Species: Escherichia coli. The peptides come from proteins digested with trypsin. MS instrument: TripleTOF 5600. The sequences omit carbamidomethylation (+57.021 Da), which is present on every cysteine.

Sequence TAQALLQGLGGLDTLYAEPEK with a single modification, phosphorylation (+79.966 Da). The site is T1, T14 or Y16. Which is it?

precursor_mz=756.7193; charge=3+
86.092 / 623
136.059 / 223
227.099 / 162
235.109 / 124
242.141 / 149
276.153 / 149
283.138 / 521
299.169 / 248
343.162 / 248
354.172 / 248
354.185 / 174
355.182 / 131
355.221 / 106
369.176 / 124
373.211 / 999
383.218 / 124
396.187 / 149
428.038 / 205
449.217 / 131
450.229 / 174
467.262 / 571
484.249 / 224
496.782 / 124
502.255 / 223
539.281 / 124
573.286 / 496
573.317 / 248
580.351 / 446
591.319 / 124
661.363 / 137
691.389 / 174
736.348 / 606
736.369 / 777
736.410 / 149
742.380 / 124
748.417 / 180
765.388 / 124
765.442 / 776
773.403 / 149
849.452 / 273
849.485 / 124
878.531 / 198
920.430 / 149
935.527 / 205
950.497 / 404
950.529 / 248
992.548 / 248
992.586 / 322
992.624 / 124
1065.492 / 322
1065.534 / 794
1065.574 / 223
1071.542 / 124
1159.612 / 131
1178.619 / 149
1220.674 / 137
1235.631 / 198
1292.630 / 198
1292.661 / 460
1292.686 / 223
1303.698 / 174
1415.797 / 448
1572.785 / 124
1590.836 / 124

What is seen for y8 at 950.497, y9 at 1065.492 and y11 at 1235.631 fits T1 and does not fit T14. Putting the modification on T1 matches y6 at 736.348, y8 at 950.497 and y9 at 1065.492; putting it on Y16 does not. So it is T1: T[Phospho]AQALLQGLGGLDTLYAEPEK.

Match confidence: confident, 99%
What each peak is: 373.211 y3; 736.348 y6; 467.262 b5-H3PO4; 283.138 b3-H3PO4; 573.286 y5; 580.351 b6-H3PO4; 950.497 y8; 1065.492 y9; 849.452 y7; 343.162 int(GGLD); 354.172 b4-H3PO4; 992.548 b11-H3PO4; 484.249 y4-H2O; 502.255 y4; 935.527 b10-H3PO4; 1235.631 y11; 1292.630 y12; 276.153 y2; 1220.674 b13-H3PO4; 1572.785 y15-H2O